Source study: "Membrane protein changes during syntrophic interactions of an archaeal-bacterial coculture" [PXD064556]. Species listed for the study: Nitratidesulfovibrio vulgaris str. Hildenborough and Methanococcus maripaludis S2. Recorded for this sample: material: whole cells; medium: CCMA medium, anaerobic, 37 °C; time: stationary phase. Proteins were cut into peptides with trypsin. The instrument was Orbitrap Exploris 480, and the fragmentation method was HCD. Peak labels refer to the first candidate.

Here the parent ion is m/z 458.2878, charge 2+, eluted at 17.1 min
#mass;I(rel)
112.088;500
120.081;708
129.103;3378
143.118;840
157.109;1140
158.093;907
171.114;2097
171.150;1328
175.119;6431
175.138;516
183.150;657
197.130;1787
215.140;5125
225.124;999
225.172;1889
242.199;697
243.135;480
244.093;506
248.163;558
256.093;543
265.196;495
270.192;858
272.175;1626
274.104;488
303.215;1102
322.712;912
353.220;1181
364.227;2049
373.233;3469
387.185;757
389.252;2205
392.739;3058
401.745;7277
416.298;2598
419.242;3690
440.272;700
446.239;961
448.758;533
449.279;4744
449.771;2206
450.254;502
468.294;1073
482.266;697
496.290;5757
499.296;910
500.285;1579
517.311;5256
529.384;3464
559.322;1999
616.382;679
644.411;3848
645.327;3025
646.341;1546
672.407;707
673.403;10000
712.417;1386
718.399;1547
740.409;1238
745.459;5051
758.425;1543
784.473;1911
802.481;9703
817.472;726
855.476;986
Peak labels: 112.09 is immonium R-NH3, 143.12 is a2+, 157.11 is y1-H2O+, 158.09 is y1-NH3+, 171.11 is b2+, 175.12 is y1+, 256.09 is internal GTD-H2O, 265.20 is y4++, 274.10 is internal GTD, 303.22 is y2+, 322.71 is y5++, 364.23 is y6-H2O++, 373.23 is y6++, 387.19 is b4+, 392.74 is y7-H2O++, 401.75 is y7++, 416.30 is y3+, 449.28 is prec-H2O++, 449.77 is prec-NH3++, 482.27 is b5-H2O+, 529.38 is y4+, 644.41 is y5+, 745.46 is y6+, 784.47 is y7-H2O+, 802.48 is y7+
Putative peptide: LGTDLLKR
Confidence: secure
Close rivals: none close
Formula: C40H74N12O12
Error: +6.7 ppm
Intensity explained: 48%
Bond coverage: 7 of 7
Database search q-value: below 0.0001
Neutral mass: 914.561 Da
Order not fixed by the main ion series: none
Likely also present: RIPEPFR (2+, m/z 457.77): 270.19 is b2+, 419.24 is y3+, 496.29 is b4+, 740.41 is b6+, 758.43 is y6+